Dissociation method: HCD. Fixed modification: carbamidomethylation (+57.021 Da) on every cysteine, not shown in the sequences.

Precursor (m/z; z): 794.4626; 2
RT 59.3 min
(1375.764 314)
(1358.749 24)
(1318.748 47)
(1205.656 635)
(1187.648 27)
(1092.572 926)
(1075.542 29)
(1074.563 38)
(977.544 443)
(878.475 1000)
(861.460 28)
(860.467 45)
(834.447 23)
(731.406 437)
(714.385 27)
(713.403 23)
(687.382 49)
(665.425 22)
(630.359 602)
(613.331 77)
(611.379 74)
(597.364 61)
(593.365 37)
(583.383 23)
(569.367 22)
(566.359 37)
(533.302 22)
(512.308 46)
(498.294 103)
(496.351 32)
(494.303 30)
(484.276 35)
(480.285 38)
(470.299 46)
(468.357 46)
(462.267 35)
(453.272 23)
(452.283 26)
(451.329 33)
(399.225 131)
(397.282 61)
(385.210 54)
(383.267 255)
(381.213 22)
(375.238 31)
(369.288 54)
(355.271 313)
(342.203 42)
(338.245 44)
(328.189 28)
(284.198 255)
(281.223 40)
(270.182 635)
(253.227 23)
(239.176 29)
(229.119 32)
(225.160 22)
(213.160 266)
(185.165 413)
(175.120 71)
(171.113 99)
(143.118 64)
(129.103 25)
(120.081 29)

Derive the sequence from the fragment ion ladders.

Precursor: m/z 794.4626; charge: 2+; neutral mass: 1586.911 Da.

y ladder from the C-terminus, baseline water + proton = 19.018:
y1 175.120: +156.102 = R
y3 375.238: +200.118 = a gap, perhaps L/I + S, or T + V
y4 462.267: +87.029 = S
y5 533.302: +71.035 = A
y6 630.359: +97.057 = P
y7 731.406: +101.047 = T
y8 878.475: +147.069 = F
y9 977.544: +99.069 = V
y10 1092.572: +115.028 = D
y11 1205.656: +113.084 = L/I
y12 1318.748: +113.092 = L/I
y13 1375.764: +57.016 = G
Final y -> MH+: 212.15 = a gap, perhaps L/I + V

Stepping through the b ions from the N-terminus, beginning from a proton (1.007):
b2 213.160: +212.153 = a gap, perhaps L/I + V
b3 270.182: +57.022 = G
b4 383.267: +113.085 = L/I
b5 496.351: +113.084 = L/I
b6 611.379: +115.028 = D

That gives [212.153]GLLDVFTPAS[200.118]R; these steps do not settle the rest. L stands for leucine or isoleucine, which have the same mass.

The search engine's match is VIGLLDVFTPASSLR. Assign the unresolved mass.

212.153 = VI (calculated 212.152)
200.118 = SL (calculated 200.116)
The whole peptide comes to 1586.903 Da, against 1586.911 measured.

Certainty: 0.99
Fragment assignments: 120.08 (F immonium) | 143.12 (internal-IG-28) | 171.11 (internal-IG) | 175.12 (y1) | 185.17 (a2) | 213.16 (b2) | 229.12 (internal-LD) | 270.18 (b3) | 284.20 (internal-IGL) | 328.19 (internal-LDV) | 342.20 (internal-LLD) | 355.27 (a4) | 375.24 (y3) | 383.27 (b4) | 397.28 (internal-IGLL) | 399.23 (internal-GLLD) | 462.27 (y4) | 468.36 (a5) | 496.35 (b5) | 533.30 (y5) | 583.38 (a6) | 593.37 (b6-18) | 611.38 (b6) | 613.33 (y6-17) | 630.36 (y6) | 713.40 (y7-18) | 714.39 (y7-17) | 731.41 (y7) | 860.47 (y8-18) | 878.48 (y8) | 977.54 (y9) | 1074.56 (y10-18) | 1075.54 (y10-17) | 1092.57 (y10) | 1187.65 (y11-18) | 1205.66 (y11) | 1318.75 (y12) | 1375.76 (y13)